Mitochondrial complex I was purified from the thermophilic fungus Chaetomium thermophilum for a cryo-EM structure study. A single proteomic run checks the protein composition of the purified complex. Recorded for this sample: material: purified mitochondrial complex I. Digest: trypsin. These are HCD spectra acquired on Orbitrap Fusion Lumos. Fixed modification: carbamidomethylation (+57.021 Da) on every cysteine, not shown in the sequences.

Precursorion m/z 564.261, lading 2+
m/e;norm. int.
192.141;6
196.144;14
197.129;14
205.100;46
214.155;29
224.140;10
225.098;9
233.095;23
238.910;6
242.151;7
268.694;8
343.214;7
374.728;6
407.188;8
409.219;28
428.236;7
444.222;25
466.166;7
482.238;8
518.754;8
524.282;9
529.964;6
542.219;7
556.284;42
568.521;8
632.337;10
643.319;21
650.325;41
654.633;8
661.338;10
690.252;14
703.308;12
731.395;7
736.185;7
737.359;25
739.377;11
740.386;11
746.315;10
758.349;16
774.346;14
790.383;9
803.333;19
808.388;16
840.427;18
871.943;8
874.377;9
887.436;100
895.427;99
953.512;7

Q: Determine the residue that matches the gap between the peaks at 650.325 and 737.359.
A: The gap is 87.034, which matches serine (S), residue mass 87.032.

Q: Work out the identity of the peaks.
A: [(482.238, "y4"), (650.325, "y6 +PA"), (737.359, "y7 +S"), (808.388, "y8 +A"), (895.427, "y9 +S"), (233.095, "b2 +TM"), (790.383, "y8-H2O"), (205.100, "a2")]

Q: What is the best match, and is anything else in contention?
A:
  TMSASPASGYR - very strong, 99%
Likely interfering peptide: EDRCEIIANDQGNR, 3+, precursor 563.93. Ions: b5 690.252, y6 703.308, y7 774.346, b6 803.333, y8 887.436